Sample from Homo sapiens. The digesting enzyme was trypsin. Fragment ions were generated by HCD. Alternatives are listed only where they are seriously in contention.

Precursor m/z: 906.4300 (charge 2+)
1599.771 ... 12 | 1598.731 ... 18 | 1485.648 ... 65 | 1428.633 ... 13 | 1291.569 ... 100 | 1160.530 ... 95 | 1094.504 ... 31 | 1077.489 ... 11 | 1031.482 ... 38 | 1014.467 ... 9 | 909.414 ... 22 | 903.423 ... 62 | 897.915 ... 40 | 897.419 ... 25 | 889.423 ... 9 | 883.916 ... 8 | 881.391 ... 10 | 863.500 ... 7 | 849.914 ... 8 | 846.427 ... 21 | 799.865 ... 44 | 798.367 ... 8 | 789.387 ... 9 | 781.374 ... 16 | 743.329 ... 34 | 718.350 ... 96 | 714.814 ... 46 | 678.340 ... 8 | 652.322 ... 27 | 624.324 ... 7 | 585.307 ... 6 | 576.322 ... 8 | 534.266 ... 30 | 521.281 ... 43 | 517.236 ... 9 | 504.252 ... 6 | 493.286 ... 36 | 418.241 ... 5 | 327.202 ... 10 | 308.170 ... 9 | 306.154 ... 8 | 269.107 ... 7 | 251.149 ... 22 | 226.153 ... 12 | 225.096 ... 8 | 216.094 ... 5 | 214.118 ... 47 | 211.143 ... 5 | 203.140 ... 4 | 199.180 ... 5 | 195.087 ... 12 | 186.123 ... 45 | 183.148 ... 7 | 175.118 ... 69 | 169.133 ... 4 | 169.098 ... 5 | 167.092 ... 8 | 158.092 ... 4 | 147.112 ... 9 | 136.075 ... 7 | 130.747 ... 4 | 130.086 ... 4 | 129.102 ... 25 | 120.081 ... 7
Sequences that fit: {"NVLGHMQ(deam)QGGAPSPFDR": "90%"}
Molecular formula: C77H118N24O25S; Precursor error: +1.9 ppm; Share of listed intensity explained: 81%; Bonds covered: 11 of 16; Taxon: Homo sapiens; Observed mass: 1810.845 Da
Peaks accounted for: 175.118 (y1); 534.266 (y4); 718.350 (y6); 789.387 (y7); 903.423 (y9); 1031.482 (y10); 1160.530 (y11); 1291.569 (y12); 1428.633 (y13); 714.814 (y13(2+)); 1485.648 (y14); 743.329 (y14(2+)); 1598.731 (y15); 799.865 (y15(2+)); 214.118 (b2); 327.202 (b3); 521.281 (b5); 652.322 (b6); 909.414 (b8); 1094.504 (b11); 158.092 (y1-17); 517.236 (y4-17); 1014.467 (y10-17); 504.252 (b5-17); 186.123 (a2); 493.286 (a5); 624.324 (a6); 897.419 (p-18(2+)); 897.915 (p-17(2+)); 167.092 (internal GH-28); 169.098 (internal AP); 195.087 (internal GH); 269.107 (internal HM); 308.170 (internal LGH); 120.081 (imm F)